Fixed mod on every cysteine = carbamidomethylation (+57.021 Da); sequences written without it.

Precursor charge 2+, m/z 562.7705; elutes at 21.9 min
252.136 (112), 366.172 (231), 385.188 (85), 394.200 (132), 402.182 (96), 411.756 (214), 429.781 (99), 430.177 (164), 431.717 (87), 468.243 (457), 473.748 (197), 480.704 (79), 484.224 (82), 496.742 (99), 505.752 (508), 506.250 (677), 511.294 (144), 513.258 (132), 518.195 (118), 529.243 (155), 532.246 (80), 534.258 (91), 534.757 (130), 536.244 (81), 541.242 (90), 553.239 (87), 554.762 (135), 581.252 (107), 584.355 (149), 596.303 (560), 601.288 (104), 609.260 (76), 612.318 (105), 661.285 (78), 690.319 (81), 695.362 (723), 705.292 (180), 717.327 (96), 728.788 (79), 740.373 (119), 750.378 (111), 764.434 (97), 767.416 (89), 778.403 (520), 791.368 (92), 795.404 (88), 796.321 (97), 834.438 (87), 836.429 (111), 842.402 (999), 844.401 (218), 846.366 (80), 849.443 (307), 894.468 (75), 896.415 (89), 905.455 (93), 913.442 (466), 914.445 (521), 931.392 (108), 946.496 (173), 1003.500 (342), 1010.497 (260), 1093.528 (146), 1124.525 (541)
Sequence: GGPAM(ox)VQFSSK
ID confidence: 0.99
Modified residues: oxidation on M5; Formula: C48H77N13O16S; Calculated mass: 1123.5332 Da; Precursor mass error: -6.0 ppm; Intensity explained: 50%; Bonds covered: 7 of 10; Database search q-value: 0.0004; Observed mass: 1123.526 Da
Annotation: 468.24 = y4; 596.30 = y5; 695.36 = y6; 842.40 = y7; 913.44 = y8; 1010.50 = y9; 505.75 = y9(2+); 534.26 = y10(2+); 430.18 = b5; 529.24 = b6; 778.40 = y7-CH4SO; 849.44 = y8-CH4SO; 896.42 = y8-NH3; 946.50 = y9-CH4SO; 496.74 = y9-H2O(2+); 740.37 = b8-CH4SO; 402.18 = a5; 914.45 = y8 M+1

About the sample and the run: Protease: trypsin. MS instrument: timsTOF Pro.